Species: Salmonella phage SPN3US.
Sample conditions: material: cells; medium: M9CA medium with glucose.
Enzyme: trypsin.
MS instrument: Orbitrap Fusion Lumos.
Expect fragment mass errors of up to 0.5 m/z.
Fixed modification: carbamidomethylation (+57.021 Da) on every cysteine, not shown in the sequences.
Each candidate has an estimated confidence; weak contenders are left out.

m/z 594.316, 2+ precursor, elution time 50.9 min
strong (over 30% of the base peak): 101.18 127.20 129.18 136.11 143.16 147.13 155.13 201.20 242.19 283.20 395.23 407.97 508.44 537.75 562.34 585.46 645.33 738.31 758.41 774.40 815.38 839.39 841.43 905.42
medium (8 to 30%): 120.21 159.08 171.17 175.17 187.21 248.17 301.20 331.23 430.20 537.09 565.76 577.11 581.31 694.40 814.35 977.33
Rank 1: GPQFLHIM[+15.9949]TK
Confidence: 0.99
Modified residues: oxidation on M8
Molecular formula: C54H86N14O14S
Monoisotopic mass: 1186.6169 Da
Share of listed intensity explained: 40%
Residues the ladder does not order: none
Peaks accounted for:
- 120.21: imm. F
- 127.20: a2
- 129.18: y1-H2O
- 147.13: y1
- 155.13: b2
- 248.17: y2
- 283.20: b3
- 395.23: y3
- 430.20: b4
- 508.44: y4
- 565.76: y9^2
- 585.46: parent-H2O^2
- 645.33: y5
- 758.41: y6
- 905.42: y7